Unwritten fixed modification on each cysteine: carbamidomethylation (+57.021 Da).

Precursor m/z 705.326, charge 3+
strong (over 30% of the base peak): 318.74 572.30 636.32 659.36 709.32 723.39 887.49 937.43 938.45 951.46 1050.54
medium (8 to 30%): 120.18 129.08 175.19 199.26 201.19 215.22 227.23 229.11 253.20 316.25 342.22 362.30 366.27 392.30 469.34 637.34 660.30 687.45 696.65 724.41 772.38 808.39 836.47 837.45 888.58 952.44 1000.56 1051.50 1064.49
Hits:
1) DHLNGN[Deamidated]GVEIIDISPM[Oxidation]GCR (50%)
2) DHLN[Deamidated]GNGVEIIDISPM[Oxidation]GCR (45%)
Observed mass: 2112.956 Da
Peak labels (first sequence): {"y1": 175.19, "y3": 392.30, "y5": 636.32, "y5(2+)": 318.74, "y6": 723.39, "y6(2+)": 362.30, "y7": 836.47, "y8": 951.46, "y9": 1064.49, "b2": 253.20, "b3": 366.27, "b7": 709.32, "b8": 808.39, "b9": 937.43, "b9(2+)": 469.34, "b10": 1050.54, "b13(2+)": 696.65, "b13-18(2+)": 687.45, "y5 M+1": 637.34, "y6 M+1": 724.41, "y7 M+1": 837.45, "b9 M+1": 938.45, "y8 M+1": 952.44, "b10 M+1": 1051.50}

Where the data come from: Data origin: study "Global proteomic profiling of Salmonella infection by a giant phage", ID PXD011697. Proteins were cut into peptides with trypsin. Tandem mass spectra were obtained on Orbitrap Fusion Lumos. Expect fragment mass errors of up to 0.5 m/z.